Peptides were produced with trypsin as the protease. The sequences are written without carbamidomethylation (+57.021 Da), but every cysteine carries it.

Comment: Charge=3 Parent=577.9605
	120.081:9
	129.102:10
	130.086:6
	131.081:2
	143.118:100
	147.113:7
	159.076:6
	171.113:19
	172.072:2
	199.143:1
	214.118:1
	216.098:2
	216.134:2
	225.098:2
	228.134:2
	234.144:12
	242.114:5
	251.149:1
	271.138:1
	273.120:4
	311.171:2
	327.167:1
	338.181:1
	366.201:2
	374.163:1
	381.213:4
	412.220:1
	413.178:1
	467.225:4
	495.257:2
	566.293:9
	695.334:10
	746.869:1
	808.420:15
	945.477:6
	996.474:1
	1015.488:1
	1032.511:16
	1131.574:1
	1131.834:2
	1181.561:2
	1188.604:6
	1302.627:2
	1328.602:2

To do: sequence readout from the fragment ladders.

The precursor, m/z 577.9605 with charge state 3+, has neutral mass 1730.860 Da.

For the y series, read from the C-terminus and start from water plus a proton (19.018):
y1 147.113: +128.095 = K
y2 234.144: +87.031 = S
y3 381.213: +147.069 = F
y4 495.257: +114.044 = N
y5 566.293: +71.036 = A
y6 695.334: +129.041 = E
y7 808.420: +113.086 = L/I
y8 945.477: +137.057 = H
y9 1032.511: +87.034 = S
y10 1131.574: +99.063 = V
y11 1188.604: +57.030 = G
Whole peptide (MH+) minus the last y ion: 543.26 = a gap (residues unknown)

b ladder, starting at 1.007 for a proton, read from the N-terminus:
b2 171.113: +170.106 = possibly A + V, or G + L/I (order not shown)
b3 228.134: +57.021 = G

Between the cleavages of b 228.134 and y 1188.604, by the precursor mass: 316.14 = possibly C(+57.02) + R (order not shown)

Putting the steps together: {170.106}G{316.14}GVSHLEANFSK. This is not a full sequence. L stands for leucine or isoleucine, which have the same mass.

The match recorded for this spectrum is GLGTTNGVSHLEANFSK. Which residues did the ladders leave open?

170.106 Da is GL, whose residues add up to 170.106.
316.14 Da is TTN, whose residues add up to 316.138.
Total: 1730.859 Da calculated, 1730.860 Da from the precursor.

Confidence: almost certain, 99%
Labelled peaks:
147.113 → y(1) +K
234.144 → y(2) +S
381.213 → y(3) +F
495.257 → y(4) +N
566.293 → y(5) +A
695.334 → y(6) +E
808.420 → y(7) +L
945.477 → y(8) +H
1032.511 → y(9) +S
1131.574 → y(10) +V
1188.604 → y(11) +G
171.113 → b(2) +GL
228.134 → b(3) +G
129.102 → y(1)-H2O
130.086 → y(1)-NH3
216.134 → y(2)-H2O
1015.488 → y(9)-NH3
311.171 → b(4)-H2O
412.220 → b(5)-H2O
143.118 → a(2)
131.081 → int GT-CO
159.076 → int GT
172.072 → int NG
216.098 → int TN
225.098 → int SH
251.149 → int HL
271.138 → int NGV
273.120 → int TNG
338.181 → int SHL
467.225 → int SHLE
120.081 → imm(F)